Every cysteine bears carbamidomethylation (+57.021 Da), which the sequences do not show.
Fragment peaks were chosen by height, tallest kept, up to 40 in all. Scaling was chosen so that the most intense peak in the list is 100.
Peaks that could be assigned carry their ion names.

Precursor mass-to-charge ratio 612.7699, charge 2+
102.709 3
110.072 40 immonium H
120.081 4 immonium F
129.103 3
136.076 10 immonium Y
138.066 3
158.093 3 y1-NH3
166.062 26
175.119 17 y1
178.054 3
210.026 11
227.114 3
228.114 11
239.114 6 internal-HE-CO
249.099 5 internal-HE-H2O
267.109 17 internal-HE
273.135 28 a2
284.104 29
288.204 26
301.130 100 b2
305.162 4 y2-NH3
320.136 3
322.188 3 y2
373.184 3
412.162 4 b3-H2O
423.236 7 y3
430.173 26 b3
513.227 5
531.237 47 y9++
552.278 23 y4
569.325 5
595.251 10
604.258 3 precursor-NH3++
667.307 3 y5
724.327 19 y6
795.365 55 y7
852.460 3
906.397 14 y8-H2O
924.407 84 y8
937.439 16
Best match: YHEAGDETFR, almost certain
Error: +3.7 ppm
Bond coverage: 9 of 9
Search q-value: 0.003
Cleavage: one end was not made by the enzyme
Order taken from the database: none

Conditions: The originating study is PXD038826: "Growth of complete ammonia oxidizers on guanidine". Species of origin: Candidatus Nitrospira inopinata. Proteins were subjected to digestion with trypsin. Acquisition details: instrument Q Exactive HF, fragmentation HCD.